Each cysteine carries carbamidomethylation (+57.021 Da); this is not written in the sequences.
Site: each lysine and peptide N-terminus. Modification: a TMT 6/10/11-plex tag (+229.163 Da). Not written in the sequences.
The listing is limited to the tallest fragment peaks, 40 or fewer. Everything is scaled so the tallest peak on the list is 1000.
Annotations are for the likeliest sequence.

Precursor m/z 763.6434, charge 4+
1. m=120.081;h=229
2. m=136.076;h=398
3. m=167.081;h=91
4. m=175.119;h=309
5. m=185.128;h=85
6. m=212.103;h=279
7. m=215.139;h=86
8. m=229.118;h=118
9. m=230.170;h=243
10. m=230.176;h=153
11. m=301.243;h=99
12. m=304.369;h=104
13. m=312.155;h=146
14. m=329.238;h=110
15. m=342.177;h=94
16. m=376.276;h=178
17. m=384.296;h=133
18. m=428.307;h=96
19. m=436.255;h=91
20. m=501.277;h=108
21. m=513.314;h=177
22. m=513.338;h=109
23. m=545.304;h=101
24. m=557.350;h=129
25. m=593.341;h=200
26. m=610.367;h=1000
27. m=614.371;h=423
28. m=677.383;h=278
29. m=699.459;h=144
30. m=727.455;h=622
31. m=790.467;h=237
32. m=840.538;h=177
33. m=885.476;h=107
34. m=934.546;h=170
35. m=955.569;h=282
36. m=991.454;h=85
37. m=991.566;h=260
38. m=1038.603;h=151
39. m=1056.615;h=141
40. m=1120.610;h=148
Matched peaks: imm. Y at 136.076, y1+ at 175.119, b5+ at 677.383, intact tag at 230.170, b6+ at 790.467, imm. F at 120.081, y5+ at 501.277, y9+ at 885.476, y3-NH3+ at 342.177
ID: ATFAGLYSLDVGEEGDQAIAEALAAPSR (60%)
Observed mass: 3050.544 Da

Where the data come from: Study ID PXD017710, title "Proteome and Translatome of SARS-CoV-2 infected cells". Derived from Homo sapiens. Recorded for this sample: run type: fraction series; material: cells; fraction: 4. Peptides were produced with trypsin as the protease. Acquisition: HCD on Q Exactive HF.